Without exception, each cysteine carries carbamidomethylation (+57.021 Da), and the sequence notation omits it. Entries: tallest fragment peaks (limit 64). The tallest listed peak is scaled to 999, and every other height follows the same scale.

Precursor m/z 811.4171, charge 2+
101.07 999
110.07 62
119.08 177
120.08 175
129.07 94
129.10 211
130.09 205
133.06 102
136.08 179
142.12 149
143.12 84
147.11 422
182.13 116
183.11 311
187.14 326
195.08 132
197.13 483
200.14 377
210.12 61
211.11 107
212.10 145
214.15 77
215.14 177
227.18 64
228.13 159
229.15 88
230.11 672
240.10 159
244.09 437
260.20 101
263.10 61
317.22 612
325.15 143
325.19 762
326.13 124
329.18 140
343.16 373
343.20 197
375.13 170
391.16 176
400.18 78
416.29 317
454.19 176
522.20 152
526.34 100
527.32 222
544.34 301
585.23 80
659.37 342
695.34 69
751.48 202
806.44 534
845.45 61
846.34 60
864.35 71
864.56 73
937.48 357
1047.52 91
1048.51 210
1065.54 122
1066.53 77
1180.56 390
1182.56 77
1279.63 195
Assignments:
101.07 → imm. Q
120.08 → imm. F
129.10 → y1-H2O
130.09 → y1-NH3
147.11 → y1
187.14 → a2
197.13 → b2-H2O
200.14 → internal-QV-CO
212.10 → internal-TQ-H2O
215.14 → b2
228.13 → internal-QV
230.11 → internal-TQ
244.09 → internal-DQ
260.20 → y2
263.10 → internal-FD
317.22 → y3
325.19 → b3-H2O
329.18 → internal-TQV
343.16 → internal-QVD
343.20 → b3
375.13 → internal-DQM
391.16 → internal-FDQ
400.18 → internal-DQVG
416.29 → y4
522.20 → internal-DQMF
527.32 → y5-NH3
544.34 → y5
659.37 → y6
695.34 → y12-H2O²⁺
806.44 → y7
937.48 → y8
1047.52 → y9-H2O
1048.51 → y9-NH3
1065.54 → y9
1180.56 → y10
1279.63 → y11
Best hit: ITQVDQMFDQVGIK, 99%
PTMs: none
Error: +0.9 ppm
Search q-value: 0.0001
Protein: Succinate dehydrogenase [ubiquinone] flavoprotein subunit, mitochondrial (tca-12, A7UWT5)
Protein's organism: Neurospora crassa
Neutral mass: 1620.820 Da

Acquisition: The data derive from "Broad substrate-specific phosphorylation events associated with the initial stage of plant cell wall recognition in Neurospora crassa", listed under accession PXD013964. The material is from Neurospora crassa. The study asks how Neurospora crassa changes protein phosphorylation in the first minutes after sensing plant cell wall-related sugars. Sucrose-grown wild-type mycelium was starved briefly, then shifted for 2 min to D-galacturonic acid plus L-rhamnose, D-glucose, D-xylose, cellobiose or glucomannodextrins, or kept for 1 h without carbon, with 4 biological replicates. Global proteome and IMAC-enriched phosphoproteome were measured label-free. The sample: strain: FGSC 2489; genotype: wild type; medium: Vogel's salts, pre-grown on 2% sucrose; treatment: glucomannodextrins; dose: 2 mM; time: 2 minute. The sample was digested using trypsin. Spectra from Q Exactive.